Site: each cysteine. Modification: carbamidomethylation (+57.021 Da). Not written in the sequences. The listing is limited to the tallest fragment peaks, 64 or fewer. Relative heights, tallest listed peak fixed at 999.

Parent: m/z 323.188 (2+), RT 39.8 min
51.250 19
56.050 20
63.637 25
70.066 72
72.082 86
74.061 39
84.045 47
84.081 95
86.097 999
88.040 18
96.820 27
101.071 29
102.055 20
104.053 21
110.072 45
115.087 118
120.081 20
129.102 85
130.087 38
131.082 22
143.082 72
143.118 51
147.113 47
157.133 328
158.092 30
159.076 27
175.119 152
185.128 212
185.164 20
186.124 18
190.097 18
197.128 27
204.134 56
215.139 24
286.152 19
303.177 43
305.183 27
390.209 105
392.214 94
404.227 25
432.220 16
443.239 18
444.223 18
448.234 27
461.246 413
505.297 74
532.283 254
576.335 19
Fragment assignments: y1 +R at 175.119 | y3 +GA at 303.177 | y4 +S at 390.209 | y5 +A at 461.246 | y6 +A at 532.283 | b2 +LA at 185.128 | y1-NH3 at 158.092 | y3-NH3 at 286.152 | y5-H2O at 443.239 | y5-NH3 at 444.223 | a2 at 157.133 | AA-CO internal at 115.087 | AS-CO internal at 131.082 | AA internal at 143.082 | AS internal at 159.076 | L/I immonium at 86.097
Best candidate: LAASGAR (0.99)
Formula: C26H48N10O9; Calculated monoisotopic mass: 644.3606 Da; Intensity explained: 69%; Bond coverage: 5 of 6; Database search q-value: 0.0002; Order not shown by the fragments: G5-A6

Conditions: Sample details: organism: Synechococcus; treatment: uninfected. Peptides were generated by digestion with trypsin. The peptide ions were fragmented by HCD; the mass spectrometer was Q Exactive.